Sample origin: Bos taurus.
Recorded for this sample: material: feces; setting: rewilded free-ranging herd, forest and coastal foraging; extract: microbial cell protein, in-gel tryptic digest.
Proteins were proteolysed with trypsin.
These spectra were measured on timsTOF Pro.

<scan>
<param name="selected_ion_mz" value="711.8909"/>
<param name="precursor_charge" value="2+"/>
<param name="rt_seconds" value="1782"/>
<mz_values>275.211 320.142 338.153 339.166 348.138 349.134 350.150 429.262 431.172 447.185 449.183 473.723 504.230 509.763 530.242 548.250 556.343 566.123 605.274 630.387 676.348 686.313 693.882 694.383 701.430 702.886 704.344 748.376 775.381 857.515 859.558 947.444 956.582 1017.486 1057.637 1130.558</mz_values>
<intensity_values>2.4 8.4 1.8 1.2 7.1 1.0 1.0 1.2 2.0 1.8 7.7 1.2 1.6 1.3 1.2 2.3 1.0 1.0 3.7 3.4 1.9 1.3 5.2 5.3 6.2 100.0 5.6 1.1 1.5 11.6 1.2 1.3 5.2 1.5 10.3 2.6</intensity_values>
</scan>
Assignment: W(+15.99)YTVGVAGNAIKK (70%) or something else (30%)
Fragment annotation:
- y2, 275.211
- y6, 630.387
- y7, 701.430
- y9, 857.515
- y9^2, 429.262
- y10, 956.582
- y11, 1057.637
- y5-NH3, 556.343
- b2-H2O, 348.138
- b3-H2O, 449.183
- b4-H2O, 548.250
- b5-H2O, 605.274
- b6-H2O, 704.344
- b7-H2O, 775.381
- b10-H2O, 1017.486
- b11-H2O, 1130.558
- a2, 338.153
- precursor-H2O^2, 702.886